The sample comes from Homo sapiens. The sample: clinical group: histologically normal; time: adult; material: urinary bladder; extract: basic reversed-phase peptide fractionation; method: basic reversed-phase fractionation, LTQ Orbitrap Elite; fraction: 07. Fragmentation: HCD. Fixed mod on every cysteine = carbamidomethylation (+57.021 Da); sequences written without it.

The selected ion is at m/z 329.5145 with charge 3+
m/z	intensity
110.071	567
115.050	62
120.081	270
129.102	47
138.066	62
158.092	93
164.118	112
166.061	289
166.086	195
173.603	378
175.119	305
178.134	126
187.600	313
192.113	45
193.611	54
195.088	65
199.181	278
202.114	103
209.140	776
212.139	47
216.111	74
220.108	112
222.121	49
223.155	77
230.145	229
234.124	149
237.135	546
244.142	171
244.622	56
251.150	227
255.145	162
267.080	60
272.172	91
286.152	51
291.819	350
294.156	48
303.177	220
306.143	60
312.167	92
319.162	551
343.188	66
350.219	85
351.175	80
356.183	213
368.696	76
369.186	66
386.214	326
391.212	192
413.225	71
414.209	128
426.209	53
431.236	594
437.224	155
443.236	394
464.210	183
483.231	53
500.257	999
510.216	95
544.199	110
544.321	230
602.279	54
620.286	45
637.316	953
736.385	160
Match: LHVHGGGGPR
Confidence: 99%
Other candidates: -
Mods: none | Explained intensity: 60% | Protein: Basement membrane-specific heparan sulfate proteoglycan core protein (HSPG2, P98160) | Protein positions: 1948-1957 | Measured neutral mass: 985.522 Da
Interpreted peaks: 110.07 = imm H | 115.05 = int(GG) | 158.09 = y1-NH3 | 175.12 = y1 | 193.61 = y4 2+ | 195.09 = int(HG) | 209.14 = int(HV-CO) | 222.12 = y5 2+ | 223.16 = a2 | 237.14 = int(HV) | 244.14 = b4 2+ | 251.15 = b2 | 255.15 = y2-NH3 | 272.17 = y2 | 291.82 = y9 3+ | 294.16 = int(VHG) | 312.17 = y3-NH3 | 319.16 = y7 2+ | 350.22 = b3 | 351.18 = int(VHGG) | 368.70 = y8 2+ | 369.19 = y4-NH3 | 386.21 = y4 | 426.21 = y5-NH3 | 437.22 = y9 2+ | 443.24 = y5 | 483.23 = y6-NH3 | 500.26 = y6 | 620.29 = y7-NH3 | 637.32 = y7 | 736.39 = y8